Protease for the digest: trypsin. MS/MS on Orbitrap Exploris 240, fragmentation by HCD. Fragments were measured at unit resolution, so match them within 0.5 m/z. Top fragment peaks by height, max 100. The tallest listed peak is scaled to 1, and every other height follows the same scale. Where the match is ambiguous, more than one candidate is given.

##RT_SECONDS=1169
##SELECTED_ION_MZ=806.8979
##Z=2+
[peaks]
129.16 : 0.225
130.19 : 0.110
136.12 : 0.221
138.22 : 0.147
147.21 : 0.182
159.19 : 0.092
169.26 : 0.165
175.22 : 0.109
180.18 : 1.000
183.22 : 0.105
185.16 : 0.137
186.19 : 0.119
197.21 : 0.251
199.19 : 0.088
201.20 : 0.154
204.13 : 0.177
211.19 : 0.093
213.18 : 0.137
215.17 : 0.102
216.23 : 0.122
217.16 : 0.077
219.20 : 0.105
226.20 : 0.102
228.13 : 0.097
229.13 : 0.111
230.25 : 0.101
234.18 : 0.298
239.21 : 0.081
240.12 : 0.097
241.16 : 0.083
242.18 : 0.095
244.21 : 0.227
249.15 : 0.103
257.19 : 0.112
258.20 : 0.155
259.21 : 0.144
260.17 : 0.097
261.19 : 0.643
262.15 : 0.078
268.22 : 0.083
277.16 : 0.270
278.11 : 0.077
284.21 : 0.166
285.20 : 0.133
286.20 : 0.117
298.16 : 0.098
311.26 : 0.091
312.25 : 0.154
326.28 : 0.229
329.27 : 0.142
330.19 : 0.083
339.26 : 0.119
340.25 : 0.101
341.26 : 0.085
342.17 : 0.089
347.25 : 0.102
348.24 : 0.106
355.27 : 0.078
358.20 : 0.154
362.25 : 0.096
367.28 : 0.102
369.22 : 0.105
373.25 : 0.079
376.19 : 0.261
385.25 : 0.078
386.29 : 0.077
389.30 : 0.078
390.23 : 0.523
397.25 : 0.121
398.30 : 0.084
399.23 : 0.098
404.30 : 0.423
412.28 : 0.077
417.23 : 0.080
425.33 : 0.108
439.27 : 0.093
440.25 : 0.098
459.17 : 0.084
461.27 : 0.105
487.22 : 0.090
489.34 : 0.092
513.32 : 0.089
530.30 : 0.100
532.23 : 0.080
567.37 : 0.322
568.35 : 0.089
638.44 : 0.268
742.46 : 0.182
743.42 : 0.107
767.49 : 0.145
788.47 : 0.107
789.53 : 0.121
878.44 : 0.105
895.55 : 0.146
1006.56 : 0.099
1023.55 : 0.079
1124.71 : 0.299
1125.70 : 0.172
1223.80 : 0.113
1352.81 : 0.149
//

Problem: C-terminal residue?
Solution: Lysine, written K.

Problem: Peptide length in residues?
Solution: Peptide length = 14 residues.

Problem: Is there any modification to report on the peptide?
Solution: Yes, modified as follows: oxidation on M2.

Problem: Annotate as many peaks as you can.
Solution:
ion	m/z
b2	261.19
b3	390.23
y4	404.30
y5	567.37
y10	1124.71
y2	234.18
y6	638.44
y1-18	129.16
Imm-Y	136.12
y1	147.21
y10 13C	1125.70
y12	1352.81
y8	895.55
y7	767.49
y3-18	329.27
y2-18	216.23
y11	1223.80
a4	461.27
y8-17	878.44
y3	347.25
y9-17	1006.56
a3	362.25
b4	489.34
y5 13C	568.35
y9	1023.55
b3-17	373.25

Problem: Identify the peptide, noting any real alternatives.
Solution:
  IM(ox)EVTQQEAYGLSK (0.99)

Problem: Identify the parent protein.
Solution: Insulin-like growth factor 2 mRNA-binding protein 1 isoform X1 (LOC410398, A0A7M7SRB1), residues 251 to 264.

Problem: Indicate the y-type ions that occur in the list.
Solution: y1, y2, y3, y4, y5, y6, y7, y8, y9, y10, y11 and y12.

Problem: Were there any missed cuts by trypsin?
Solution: No site was missed.

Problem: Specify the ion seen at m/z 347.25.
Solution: The peak at m/z 347.25 is y3: the last 3 residues (LSK), charge 1+.